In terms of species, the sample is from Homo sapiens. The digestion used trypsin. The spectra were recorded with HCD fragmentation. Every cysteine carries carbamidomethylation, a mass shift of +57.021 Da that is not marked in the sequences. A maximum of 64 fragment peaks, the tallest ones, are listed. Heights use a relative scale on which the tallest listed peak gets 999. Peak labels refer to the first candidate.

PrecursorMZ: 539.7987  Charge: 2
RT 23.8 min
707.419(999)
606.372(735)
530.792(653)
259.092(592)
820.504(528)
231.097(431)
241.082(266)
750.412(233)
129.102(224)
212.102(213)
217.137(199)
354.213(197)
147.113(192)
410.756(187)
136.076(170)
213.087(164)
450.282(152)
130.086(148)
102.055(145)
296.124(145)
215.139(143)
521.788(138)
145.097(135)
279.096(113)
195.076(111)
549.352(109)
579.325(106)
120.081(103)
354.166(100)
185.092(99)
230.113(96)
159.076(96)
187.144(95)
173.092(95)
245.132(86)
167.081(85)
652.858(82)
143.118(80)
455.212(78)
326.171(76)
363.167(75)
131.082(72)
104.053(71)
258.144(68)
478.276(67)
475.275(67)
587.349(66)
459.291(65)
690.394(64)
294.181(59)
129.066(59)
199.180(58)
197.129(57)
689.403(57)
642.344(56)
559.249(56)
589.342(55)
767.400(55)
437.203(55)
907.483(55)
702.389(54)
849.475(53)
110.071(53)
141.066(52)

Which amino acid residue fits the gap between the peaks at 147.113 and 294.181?
With a residue mass of 147.068, phenylalanine (F) matches the gap of 147.068.

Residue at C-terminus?
Lysine (K)

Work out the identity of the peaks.
102.06: a1
120.08: immonium F
129.10: y1-H2O
130.09: y1-NH3
131.08: int(TG-CO)
141.07: int(TG-H2O)
147.11: y1
159.08: int(TG)
187.14: int(LT-CO)
197.13: int(LT-H2O)
215.14: int(LT)
231.10: a2
241.08: b2-H2O
258.14: int(TGV)
259.09: b2
294.18: y2
354.17: b3-H2O
354.21: y6++
410.76: y7++
450.28: y3
455.21: b4-H2O
475.28: y8++
530.79: precursor-H2O++
549.35: y4
589.34: y5-NH3
606.37: y5
689.40: y6-H2O
690.39: y6-NH3
707.42: y6
767.40: b7-H2O
820.50: y7

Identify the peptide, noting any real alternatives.
EELTGVRFK (high, 99%)

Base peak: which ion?
The annotation at m/z 707.419 is y6, which stands for the last 6 residues (TGVRFK), charge 1+.

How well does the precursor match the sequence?
Against the calculated m/z of 539.7982, the error is +0.9 ppm.